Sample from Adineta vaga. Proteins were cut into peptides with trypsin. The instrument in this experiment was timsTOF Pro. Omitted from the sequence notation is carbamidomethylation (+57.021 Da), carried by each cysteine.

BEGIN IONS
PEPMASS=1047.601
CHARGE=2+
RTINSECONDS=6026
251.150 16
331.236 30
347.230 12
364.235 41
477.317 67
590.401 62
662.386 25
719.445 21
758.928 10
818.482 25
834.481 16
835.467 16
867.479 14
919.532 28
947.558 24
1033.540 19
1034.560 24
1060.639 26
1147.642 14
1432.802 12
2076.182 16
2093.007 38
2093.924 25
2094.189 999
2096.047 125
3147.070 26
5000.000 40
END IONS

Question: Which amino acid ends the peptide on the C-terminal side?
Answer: Lysine (K).

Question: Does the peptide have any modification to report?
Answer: None to report.

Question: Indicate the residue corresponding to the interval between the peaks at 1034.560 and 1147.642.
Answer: The observed gap, 113.082, agrees with the residue mass of leucine or isoleucine (L/I), 113.084.

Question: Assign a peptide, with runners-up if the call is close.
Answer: HLLIIEDIIDTGVTMVALK [0.99]

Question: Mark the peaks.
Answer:
251.15 b2
331.24 y3
364.24 b3
477.32 b4
590.40 b5
662.39 y6
719.45 b6
818.48 y8
834.48 b7
919.53 y9
947.56 b8
1034.56 y10
1060.64 b9
1147.64 y11
1432.80 b13
2094.19 parent

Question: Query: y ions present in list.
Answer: y3, y6, y8, y9, y10 and y11.

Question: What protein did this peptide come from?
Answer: Hypoxanthine phosphoribosyltransferase (EDS130_LOCUS19113, A0A814YKE1, Adineta ricciae), residues 143 to 161; number of other genes with the same peptide: 1.

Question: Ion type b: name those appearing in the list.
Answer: b2, b3, b4, b5, b6, b7, b8, b9 and b13.

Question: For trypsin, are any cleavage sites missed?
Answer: Count: 0.